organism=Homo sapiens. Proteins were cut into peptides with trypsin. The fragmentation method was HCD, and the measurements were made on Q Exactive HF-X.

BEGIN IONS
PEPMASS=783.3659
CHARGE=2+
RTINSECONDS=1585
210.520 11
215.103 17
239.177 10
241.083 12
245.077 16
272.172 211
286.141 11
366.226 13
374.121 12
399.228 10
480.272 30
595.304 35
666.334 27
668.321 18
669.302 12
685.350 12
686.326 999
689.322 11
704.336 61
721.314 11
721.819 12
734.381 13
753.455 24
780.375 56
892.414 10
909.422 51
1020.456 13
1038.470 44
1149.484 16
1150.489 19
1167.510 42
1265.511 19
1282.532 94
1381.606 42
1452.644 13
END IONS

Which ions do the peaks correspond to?
366.226: y3+, 480.272: y4+, 595.304: y5+, 666.334: y6+, 780.375: y7+, 909.422: y8+, 1038.470: y9+, 1167.510: y10+, 1282.532: y11+, 1381.606: y12+, 1452.644: y13+, 399.228: b4+, 1020.456: y9-H2O+, 1149.484: y10-H2O+, 1150.489: y10-NH3+, 1265.511: y11-NH3+, 286.141: int(AVD), 374.121: int(DEE)

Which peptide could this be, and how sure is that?
LAVDEEENADNNTK[Label:2H(4)]
Chance of being right: 99%
Next best: none in contention

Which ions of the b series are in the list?
b4.

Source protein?
Transferrin receptor protein 1 (TFRC, P02786), residues 40 to 53.